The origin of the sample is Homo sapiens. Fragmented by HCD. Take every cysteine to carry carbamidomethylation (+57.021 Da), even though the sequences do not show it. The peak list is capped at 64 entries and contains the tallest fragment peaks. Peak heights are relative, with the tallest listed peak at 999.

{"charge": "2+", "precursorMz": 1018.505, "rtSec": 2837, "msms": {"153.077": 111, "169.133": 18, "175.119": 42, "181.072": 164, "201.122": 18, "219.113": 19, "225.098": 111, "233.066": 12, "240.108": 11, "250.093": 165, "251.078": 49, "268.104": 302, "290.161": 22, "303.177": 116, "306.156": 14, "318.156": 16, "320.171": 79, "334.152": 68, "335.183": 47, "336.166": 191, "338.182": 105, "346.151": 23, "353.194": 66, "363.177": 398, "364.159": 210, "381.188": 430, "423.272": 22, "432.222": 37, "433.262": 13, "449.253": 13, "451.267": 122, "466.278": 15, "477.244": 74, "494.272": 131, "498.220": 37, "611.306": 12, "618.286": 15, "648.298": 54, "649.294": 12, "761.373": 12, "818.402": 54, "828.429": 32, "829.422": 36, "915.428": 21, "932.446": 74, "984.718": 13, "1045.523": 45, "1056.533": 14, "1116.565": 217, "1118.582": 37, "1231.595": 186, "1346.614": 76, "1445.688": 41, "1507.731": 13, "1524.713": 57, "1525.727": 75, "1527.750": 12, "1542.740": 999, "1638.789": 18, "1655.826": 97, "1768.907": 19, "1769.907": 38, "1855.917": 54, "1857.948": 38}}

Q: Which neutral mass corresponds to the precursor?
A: In daltons, 2034.995, from (m/z − 1.00728) × 2.

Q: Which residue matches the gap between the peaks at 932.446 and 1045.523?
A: The distance between the peaks is 113.077, which fits the residue mass of leucine or isoleucine (L/I), 113.084.

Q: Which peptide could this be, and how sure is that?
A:
1) (carb)-HSLLPVDDAINGLSEEQR [almost certain, 99%]

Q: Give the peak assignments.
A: 153.077 -> a1, 175.119 -> y1, 181.072 -> b1, 201.122 -> internal SL, 240.108 -> a2, 250.093 -> b2-18, 268.104 -> b2, 303.177 -> y2, 353.194 -> a3, 363.177 -> b3-18, 381.188 -> b3, 432.222 -> y3, 466.278 -> a4, 494.272 -> b4, 498.220 -> internal PVDDA, 611.306 -> internal PVDDAI, 648.298 -> y5, 761.373 -> y6, 818.402 -> y7, 932.446 -> y8, 1045.523 -> y9, 1116.565 -> y10, 1231.595 -> y11, 1346.614 -> y12, 1445.688 -> y13, 1525.727 -> y14-17, 1542.740 -> y14, 1638.789 -> y15-17, 1655.826 -> y15, 1768.907 -> y16, 1769.907 -> y16 M+1

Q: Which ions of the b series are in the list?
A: b1, b2, b3 and b4.

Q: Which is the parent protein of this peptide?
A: Isovaleryl-CoA dehydrogenase, mitochondrial (IVD, P26440), residues 33 to 50.